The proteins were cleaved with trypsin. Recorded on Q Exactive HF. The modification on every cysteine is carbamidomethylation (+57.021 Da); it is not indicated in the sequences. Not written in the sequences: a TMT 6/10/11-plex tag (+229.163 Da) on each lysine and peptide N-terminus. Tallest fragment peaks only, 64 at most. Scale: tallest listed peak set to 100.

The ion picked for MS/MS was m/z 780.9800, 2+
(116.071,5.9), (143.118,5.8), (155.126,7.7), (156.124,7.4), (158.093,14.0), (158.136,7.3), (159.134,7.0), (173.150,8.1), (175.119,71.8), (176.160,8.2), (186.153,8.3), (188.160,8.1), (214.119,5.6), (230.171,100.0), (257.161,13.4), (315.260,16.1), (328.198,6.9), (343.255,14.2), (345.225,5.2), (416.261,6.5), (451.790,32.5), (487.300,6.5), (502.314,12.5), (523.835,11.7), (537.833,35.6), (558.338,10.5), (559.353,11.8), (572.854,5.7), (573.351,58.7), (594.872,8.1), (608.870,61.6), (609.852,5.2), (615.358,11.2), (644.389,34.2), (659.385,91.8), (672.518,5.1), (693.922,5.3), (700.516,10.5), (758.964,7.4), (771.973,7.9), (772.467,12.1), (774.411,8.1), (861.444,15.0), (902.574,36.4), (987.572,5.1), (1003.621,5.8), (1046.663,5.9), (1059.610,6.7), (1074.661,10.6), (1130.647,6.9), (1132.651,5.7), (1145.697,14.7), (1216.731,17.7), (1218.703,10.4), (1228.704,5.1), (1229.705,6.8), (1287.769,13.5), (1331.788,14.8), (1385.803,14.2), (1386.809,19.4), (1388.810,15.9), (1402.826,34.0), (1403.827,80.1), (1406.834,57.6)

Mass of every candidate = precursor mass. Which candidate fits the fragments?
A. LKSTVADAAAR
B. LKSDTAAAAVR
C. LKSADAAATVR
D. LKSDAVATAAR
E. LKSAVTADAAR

Option B.

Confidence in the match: 99%
Matched peaks: [(175.119, "y1"), (345.225, "y3"), (416.261, "y4"), (487.300, "y5"), (558.338, "y6"), (659.385, "y7"), (774.411, "y8"), (861.444, "y9"), (1218.703, "y10"), (609.852, "y10 2+"), (343.255, "b1"), (700.516, "b2"), (902.574, "b4"), (1003.621, "b5"), (502.314, "b5 2+"), (1074.661, "b6"), (537.833, "b6 2+"), (1145.697, "b7"), (573.351, "b7 2+"), (1216.731, "b8"), (608.870, "b8 2+"), (1287.769, "b9"), (644.389, "b9 2+"), (693.922, "b10 2+"), (158.093, "y1-NH3"), (257.161, "y2-NH3"), (328.198, "y3-NH3"), (315.260, "a1"), (672.518, "a2"), (1046.663, "a6"), (771.973, "parent-H2O 2+"), (772.467, "parent-NH3 2+"), (214.119, "int AAA"), (230.171, "tag ion")]